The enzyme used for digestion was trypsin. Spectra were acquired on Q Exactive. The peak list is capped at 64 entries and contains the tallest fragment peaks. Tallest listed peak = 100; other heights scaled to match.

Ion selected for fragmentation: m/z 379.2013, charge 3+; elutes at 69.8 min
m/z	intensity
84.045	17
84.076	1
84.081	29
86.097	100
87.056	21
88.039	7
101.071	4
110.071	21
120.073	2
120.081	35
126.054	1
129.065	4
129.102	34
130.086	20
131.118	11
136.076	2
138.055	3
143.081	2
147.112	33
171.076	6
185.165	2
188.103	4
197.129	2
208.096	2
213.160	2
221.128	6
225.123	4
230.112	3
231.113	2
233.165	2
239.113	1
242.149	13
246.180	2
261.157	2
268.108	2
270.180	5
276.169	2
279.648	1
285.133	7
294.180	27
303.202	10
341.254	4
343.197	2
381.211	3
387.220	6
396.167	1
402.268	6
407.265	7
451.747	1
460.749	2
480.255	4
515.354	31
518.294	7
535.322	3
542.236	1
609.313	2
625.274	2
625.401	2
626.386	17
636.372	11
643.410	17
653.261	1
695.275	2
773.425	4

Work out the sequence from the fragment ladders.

The 3+ precursor ion, m/z 379.2013, has neutral mass 1134.582 Da.

Reading the y ions from the C-terminus, with water plus a proton (19.018) as the start:
y1 147.112: +128.094 = K
y2 294.180: +147.068 = F
y3 407.265: +113.085 = L/I
y4 535.322: +128.057 = Q
y5 636.372: +101.050 = T
y6 773.425: +137.053 = H
Delta mass, final y ion to intact peptide (MH+): 362.16 = a stretch that the mass alone does not identify

The steps fix <362.16>HTQLFK, where a mass stands for residues that they leave open. Leu and Ile weigh the same, so both are written L.

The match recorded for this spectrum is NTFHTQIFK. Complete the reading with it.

362.16: NTF, 362.159 by calculation
Total: 1134.582 Da calculated, 1134.582 Da from the precursor.

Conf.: high
What each peak is: y1 147.11, y2 294.18, y3 407.27, y4 535.32, y5 636.37, y6 773.43, y6++ 387.22, y7++ 460.75, y1-H2O 129.10, y1-NH3 130.09, y2-H2O 276.17, y4-NH3 518.29, y7-H2O++ 451.75, a1 87.06, a2 188.10, int(TQ) 230.11, int(IF-CO) 233.17, int(HT) 239.11, int(IF) 261.16, int(FH) 285.13, int(TQI) 343.20, int(HTQI) 480.26, imm. Q-NH3 84.05, imm. K-NH3 84.08, imm. L/I 86.10, imm. Q 101.07, imm. H 110.07, imm. F 120.08
Another precursor seems to contribute: IQLVGVK, 2+, precursor 378.75. Ions: b2 242.15, y2 246.18, y3 303.20, y4 402.27, y5 515.35, y6 643.41